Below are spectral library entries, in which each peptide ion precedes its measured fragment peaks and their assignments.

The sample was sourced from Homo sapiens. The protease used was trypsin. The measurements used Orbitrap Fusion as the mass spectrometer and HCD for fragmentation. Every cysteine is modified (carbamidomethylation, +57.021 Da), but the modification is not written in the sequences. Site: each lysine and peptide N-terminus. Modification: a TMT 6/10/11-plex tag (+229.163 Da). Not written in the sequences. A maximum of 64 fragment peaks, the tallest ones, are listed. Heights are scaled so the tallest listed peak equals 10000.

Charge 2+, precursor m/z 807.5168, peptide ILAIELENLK
120.081/473;
159.133/310;
161.878/298;
173.455/2593;
173.464/1143;
175.119/470;
176.160/629;
188.159/343;
229.167/388;
230.170/10000 intact tag;
274.187/2485;
314.256/317;
315.259/4101 a1+;
343.230/319;
343.254/7989 b1+;
376.276/4977 y1+;
428.343/490 a2+;
456.338/5872 b2+;
489.360/2222 y2+;
499.382/419 a3+;
526.373/341;
527.375/7098 b3+;
586.379/346 y3-NH3+;
603.403/3502 y3+;
612.466/620 a4+;
640.460/4779 b4+;
725.404/646;
732.445/3073 y4+;
741.505/549 a5+;
769.502/5213 b5+;
781.945/716;
785.015/324;
798.512/1489 prec-H2O++;
799.009/2694 prec-NH3++;
831.482/434;
831.982/552;
845.530/3720 y5+;
867.000/492;
867.502/691;
882.587/2079 b6+;
902.517/624;
956.562/625 y6-H2O+;
974.573/4943 y6+;
1011.629/3498 b7+;
1074.085/1262;
1087.656/4992 y7+;
1096.601/433;
1125.672/2306 b8+;
1131.618/365;
1132.110/1085;
1158.692/5061 y8+;
1238.754/1541 b9+;
1254.760/391 y9-NH3+;
1256.773/480;
1270.771/399;
1271.778/6748 y9+;
1384.861/1852;
1438.875/637;
1439.878/1040;
1441.882/427;
1442.884/628;
1455.905/3210;
1456.901/7928;
1459.910/4345
Est. probability: 99%

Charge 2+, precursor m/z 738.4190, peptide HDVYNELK
110.071/681 immonium H;
173.149/713;
173.457/2005;
176.160/878;
230.170/10000 intact tag;
248.181/2797;
339.232/1051 a1+;
367.229/3423 b1+;
376.275/4544 y1+;
377.755/1624;
426.281/1909;
433.297/746;
447.311/1453;
474.807/953;
475.309/1619;
482.256/7459 b2+;
485.315/995;
489.359/2895 y2+;
523.333/948;
523.835/1052;
569.379/2378;
569.881/2571;
581.325/2465 b3+;
583.376/3354;
583.878/3767;
609.909/938;
610.409/981;
612.368/698;
618.405/1384 y3+;
631.901/1903;
632.404/3281;
657.450/2646;
666.435/756;
666.934/919;
680.428/1315;
680.932/1913;
705.898/861;
729.402/1351;
729.903/2093 prec-NH3++;
732.446/2649 y4+;
744.388/1946 b4+;
754.503/4611;
766.418/982;
851.558/3043;
852.557/3098;
858.431/1327 b5+;
895.508/3926 y5+;
948.611/1338;
949.611/1832;
987.472/3330 b6+;
994.576/4611 y6+;
1027.140/1122;
1027.644/2382;
1100.556/2146 b7+;
1109.605/4603 y7+;
1137.753/2722;
1165.745/1940;
1166.743/2229;
1246.658/3068;
1301.673/1124;
1303.680/929;
1317.697/2850;
1318.699/7443;
1321.709/7124
Est. probability: 99%

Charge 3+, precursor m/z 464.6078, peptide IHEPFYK
102.055/1394 immonium E;
110.071/1656 immonium H;
120.081/1046 immonium F;
136.076/674 immonium Y;
156.077/192;
173.150/156;
173.459/943;
175.119/220;
181.097/192;
209.092/257 EP-H2O internal;
217.134/3110 PF-CO internal;
226.663/2047;
227.103/280 EP internal;
230.170/2800 intact tag;
240.660/2301 b2++;
245.129/920 PF internal;
248.181/958;
249.098/227 HE-H2O internal;
260.205/165;
267.109/154 HE internal;
283.144/300;
291.184/534;
305.181/1854 b3++;
315.259/1578 a1+;
317.225/271;
330.705/343;
343.254/3958 b1+;
353.708/3828 b4++;
359.028/143;
360.031/151;
361.026/461;
375.273/145;
376.276/4988 y1+;
392.234/905 y4++;
404.244/218;
404.741/200;
413.245/611;
427.243/195 b5++;
431.087/141;
433.298/152;
450.250/208;
452.318/1021 a2+;
458.605/532 prec-H2O+++;
480.313/6631 b2+;
503.294/168;
529.309/322;
538.337/261;
539.304/149;
539.339/10000 y2+;
543.348/298;
581.361/1432 a3+;
586.332/150;
608.355/147;
609.356/5215 b3+;
651.318/303;
674.392/150;
675.398/183;
685.405/153;
686.408/5405 y3+;
696.393/147;
726.912/144;
783.461/3179 y4+;
853.482/211 b5+;
894.490/255 y5-H2O+
Est. probability: 99%